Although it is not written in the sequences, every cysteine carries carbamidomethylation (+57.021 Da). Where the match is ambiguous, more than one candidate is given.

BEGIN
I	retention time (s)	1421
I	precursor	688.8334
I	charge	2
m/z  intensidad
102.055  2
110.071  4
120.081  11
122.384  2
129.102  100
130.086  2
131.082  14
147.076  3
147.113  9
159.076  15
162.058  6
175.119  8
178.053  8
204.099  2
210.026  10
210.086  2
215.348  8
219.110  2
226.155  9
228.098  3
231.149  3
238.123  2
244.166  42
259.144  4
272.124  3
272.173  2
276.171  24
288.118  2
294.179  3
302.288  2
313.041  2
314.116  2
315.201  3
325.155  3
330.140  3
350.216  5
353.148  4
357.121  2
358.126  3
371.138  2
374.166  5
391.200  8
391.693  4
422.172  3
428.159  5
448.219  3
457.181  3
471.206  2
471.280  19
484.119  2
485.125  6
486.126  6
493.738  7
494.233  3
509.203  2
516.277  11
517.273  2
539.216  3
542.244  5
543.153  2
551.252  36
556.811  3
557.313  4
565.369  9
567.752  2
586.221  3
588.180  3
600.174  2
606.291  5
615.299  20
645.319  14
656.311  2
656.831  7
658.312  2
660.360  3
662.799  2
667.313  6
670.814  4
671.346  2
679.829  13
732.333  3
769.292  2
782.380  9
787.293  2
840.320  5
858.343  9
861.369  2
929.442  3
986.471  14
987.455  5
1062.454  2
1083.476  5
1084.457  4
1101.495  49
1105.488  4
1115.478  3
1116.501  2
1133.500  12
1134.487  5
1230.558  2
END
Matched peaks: 147.113 y1, 244.166 y2, 315.201 y3, 516.277 y6, 645.319 y7, 782.380 y8, 391.693 y8 2+, 929.442 y9, 986.471 y10, 493.738 y10 2+, 1101.495 y11, 551.252 y11 2+, 615.299 y12 2+, 276.171 b2, 391.200 b3, 448.219 b4, 1062.454 b10, 1133.500 b11, 1230.558 b12, 129.102 y1-H2O, 130.086 y1-NH3, 226.155 y2-H2O, 1083.476 y11-H2O, 542.244 y11-H2O 2+, 606.291 y12-H2O 2+, 259.144 b2-NH3, 679.829 parent-H2O 2+, 131.082 int SA-CO, 159.076 int SA, 457.181 int N(deam)GFH, 102.055 imm. E, 110.071 imm. H, 120.081 imm. F
Likeliest peptide: FKN(deam)GFHEGGSAPK
Estimated probability: 0.99
Modifications: deamidation on N3
Molecular formula: C62H89N17O19
Precursor error: +0.1 ppm
Backbone bonds with an ion: 10 of 12
Protein: Ribosomal protein L37 (Esi_0108_0010, D7FHF6)
Protein positions: 74-86
Neutral mass: 1375.652 Da
Order not shown by the fragments: G8-S10

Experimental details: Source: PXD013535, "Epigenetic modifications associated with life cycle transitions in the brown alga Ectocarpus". The sample under study is from Ectocarpus siliculosus. The study surveys histone post-translational modifications in the brown alga Ectocarpus by mass spectrometry of gel-purified histones. It combines this census with ChIP-seq and RNA-seq of sporophyte and gametophyte generations to relate histone marks to generation-biased gene expression. The deposited runs are identification runs. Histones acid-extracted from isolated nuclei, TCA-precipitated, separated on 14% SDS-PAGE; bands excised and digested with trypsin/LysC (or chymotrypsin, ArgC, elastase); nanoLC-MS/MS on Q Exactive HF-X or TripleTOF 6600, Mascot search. Recorded for this sample: strain: Ec32; material: histones from isolated nuclei; extract: acid-extracted histones, SDS-PAGE gel band, protease digest. Digestion of the proteins employed trypsin. Which instrument and fragmentation? Q Exactive HF-X and HCD.